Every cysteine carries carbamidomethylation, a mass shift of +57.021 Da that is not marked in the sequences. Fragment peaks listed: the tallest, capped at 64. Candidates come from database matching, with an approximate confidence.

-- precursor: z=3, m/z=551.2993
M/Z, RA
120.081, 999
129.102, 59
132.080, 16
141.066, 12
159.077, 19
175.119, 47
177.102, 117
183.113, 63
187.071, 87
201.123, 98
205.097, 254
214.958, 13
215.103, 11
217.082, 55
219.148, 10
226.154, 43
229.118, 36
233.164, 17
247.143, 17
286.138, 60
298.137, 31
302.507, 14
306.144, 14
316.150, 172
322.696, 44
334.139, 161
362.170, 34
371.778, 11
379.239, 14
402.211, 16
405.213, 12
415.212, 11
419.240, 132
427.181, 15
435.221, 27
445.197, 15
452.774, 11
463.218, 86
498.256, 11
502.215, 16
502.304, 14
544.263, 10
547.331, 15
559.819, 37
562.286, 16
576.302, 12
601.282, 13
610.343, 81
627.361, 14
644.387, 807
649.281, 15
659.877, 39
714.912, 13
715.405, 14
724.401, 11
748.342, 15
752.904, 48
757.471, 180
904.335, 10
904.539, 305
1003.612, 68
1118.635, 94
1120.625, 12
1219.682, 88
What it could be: {"FGEVTDVFIPKPFR": "99%"}
Modified residues: none; Calculated mass: 1650.8770 Da; Error: -0.5 ppm; Bond coverage: 12 of 13; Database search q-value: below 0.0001; Neutral mass: 1650.876 Da
Peaks accounted for:
175.119,y1
419.240,y3
547.331,y4
644.387,y5
322.696,y5++
757.471,y6
379.239,y6++
904.539,y7
452.774,y7++
1003.612,y8
502.304,y8++
1118.635,y9
559.819,y9++
1219.682,y10
610.343,y10++
659.877,y11++
724.401,y12++
752.904,y13++
205.097,b2
334.139,b3
649.281,b6
748.342,b7
402.211,y3-NH3
627.361,y5-NH3
177.102,a2
306.144,a3
159.077,int(GE-CO)
183.113,int(VT-H2O)
187.071,int(GE)
201.123,int(VT)
215.103,int(DV)
217.082,int(TD)
219.148,int(VF-CO)
226.154,int(PK)
229.118,int(EV)
247.143,int(VF)
286.138,int(GEV)
298.137,int(VTD-H2O)
316.150,int(VTD)
362.170,int(DVF)
463.218,int(TDVF)
120.081,imm(F)

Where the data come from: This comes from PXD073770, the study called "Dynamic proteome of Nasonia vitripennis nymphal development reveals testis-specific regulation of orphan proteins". The sample was prepared from Nasonia vitripennis. Enzymatic digestion was performed using trypsin. MS/MS acquired on Q Exactive HF.